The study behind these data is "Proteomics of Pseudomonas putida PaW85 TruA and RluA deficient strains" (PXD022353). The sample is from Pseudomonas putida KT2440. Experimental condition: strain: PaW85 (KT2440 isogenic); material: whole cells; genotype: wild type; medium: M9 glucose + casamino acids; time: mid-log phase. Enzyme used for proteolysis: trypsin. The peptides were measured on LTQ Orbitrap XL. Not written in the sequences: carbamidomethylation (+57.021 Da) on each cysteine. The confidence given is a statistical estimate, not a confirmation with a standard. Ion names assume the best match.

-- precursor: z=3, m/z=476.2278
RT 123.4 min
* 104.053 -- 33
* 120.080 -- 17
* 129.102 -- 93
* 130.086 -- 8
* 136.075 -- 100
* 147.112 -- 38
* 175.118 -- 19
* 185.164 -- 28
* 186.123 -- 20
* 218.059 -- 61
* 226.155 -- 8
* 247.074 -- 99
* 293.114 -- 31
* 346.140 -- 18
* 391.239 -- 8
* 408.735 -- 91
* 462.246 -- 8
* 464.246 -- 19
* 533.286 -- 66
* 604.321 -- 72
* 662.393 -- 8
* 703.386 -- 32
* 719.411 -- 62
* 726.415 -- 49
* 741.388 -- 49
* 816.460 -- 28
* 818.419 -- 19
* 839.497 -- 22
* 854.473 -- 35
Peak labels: y1 +K = 147.112, y3 +ML = 391.239, y6 +GTI = 662.393, y7 +G = 719.411, y8 +P = 816.460, y8²⁺ = 408.735, b2 +GC = 218.059, y1-H2O = 129.102, y1-NH3 = 130.086, M immonium = 104.053, Y immonium = 136.075
What it could be:
1) GCYETPGGTIMLK, confident
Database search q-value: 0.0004
Protein: Argininosuccinate synthase (argG, P59604)
Location: 274-286
Residues the ladder does not order: G1-C2, Y3-T5, G8-I10, M11-L12